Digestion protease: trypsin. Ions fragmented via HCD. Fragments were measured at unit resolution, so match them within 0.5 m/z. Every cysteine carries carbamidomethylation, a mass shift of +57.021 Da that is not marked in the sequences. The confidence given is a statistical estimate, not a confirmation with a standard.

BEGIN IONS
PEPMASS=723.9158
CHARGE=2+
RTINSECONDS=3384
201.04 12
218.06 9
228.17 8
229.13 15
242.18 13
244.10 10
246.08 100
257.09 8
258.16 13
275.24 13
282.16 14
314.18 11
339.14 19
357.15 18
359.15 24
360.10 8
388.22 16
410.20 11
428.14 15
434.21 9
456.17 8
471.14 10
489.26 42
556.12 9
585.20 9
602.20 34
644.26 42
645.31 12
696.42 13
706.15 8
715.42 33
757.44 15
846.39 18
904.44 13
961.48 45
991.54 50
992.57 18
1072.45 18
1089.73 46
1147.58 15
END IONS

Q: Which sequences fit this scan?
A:
  EGLGVSFLPLSTVK 99%

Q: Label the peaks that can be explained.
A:
- y2-H2O+, 228.17
- y2-NH3+, 229.13
- y2+, 246.08
- b3-H2O+, 282.16
- b4-H2O+, 339.14
- b4+, 357.15
- a5+, 428.14
- y4+, 434.21
- b5+, 456.17
- y6+, 644.26
- y6+ iso1, 645.31
- y7+, 757.44
- y8+, 904.44
- y9+, 991.54
- y9+ iso1, 992.57
- y11+, 1147.58

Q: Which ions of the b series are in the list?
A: b4 and b5.

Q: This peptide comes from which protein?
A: HTH-type transcriptional regulator CitR (citR, P39127), residues 232 to 245.

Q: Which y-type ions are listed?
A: y2, y4, y6, y7, y8, y9 and y11.

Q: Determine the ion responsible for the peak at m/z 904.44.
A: m/z 904.44 corresponds to y8+, i.e. the last 8 residues (FLPLSTVK), charge 1+.